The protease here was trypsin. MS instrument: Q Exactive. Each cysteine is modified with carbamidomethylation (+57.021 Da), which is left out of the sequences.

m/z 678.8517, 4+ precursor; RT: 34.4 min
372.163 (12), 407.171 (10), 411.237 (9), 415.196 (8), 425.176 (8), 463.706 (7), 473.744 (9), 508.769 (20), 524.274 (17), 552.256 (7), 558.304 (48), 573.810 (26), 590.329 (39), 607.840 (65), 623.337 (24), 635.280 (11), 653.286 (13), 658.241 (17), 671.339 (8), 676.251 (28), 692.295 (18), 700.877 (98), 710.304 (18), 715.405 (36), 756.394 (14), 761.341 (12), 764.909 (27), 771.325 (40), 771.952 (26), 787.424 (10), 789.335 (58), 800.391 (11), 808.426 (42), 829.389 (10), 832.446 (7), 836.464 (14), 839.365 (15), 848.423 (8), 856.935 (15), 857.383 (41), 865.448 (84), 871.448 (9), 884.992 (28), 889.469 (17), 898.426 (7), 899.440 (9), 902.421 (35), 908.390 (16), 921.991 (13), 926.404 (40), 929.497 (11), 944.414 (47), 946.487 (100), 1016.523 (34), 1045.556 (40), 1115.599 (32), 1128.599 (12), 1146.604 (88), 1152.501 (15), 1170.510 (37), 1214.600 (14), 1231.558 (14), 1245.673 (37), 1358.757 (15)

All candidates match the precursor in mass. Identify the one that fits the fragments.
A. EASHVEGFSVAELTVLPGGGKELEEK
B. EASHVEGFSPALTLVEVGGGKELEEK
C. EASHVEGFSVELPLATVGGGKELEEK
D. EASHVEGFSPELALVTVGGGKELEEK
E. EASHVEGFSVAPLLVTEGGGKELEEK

D, namely EASHVEGFSPELALVTVGGGKELEEK. b and y ion matches: 11 for A, 13 for B, 14 for C, 21 for D and 11 for E.

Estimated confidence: 99%
Fragment annotation: [(407.171, "b4-H2O"), (425.176, "b4"), (463.706, "b9-H2O^2+"), (473.744, "y9^2+"), (573.810, "y11^2+"), (590.329, "y17^3+"), (623.337, "y12^2+"), (635.280, "b6-H2O"), (653.286, "b6"), (692.295, "b7-H2O"), (710.304, "b7"), (715.405, "y14^2+"), (771.952, "y15^2+"), (829.389, "a8"), (832.446, "y7"), (836.464, "y16^2+"), (839.365, "b8-H2O"), (857.383, "b8"), (871.448, "y8-H2O"), (884.992, "y17^2+"), (889.469, "y8"), (926.404, "b9-H2O"), (944.414, "b9"), (946.487, "y9"), (1045.556, "y10"), (1128.599, "y11-H2O"), (1146.604, "y11"), (1152.501, "b11-H2O"), (1170.510, "b11"), (1245.673, "y12"), (1358.757, "y13")]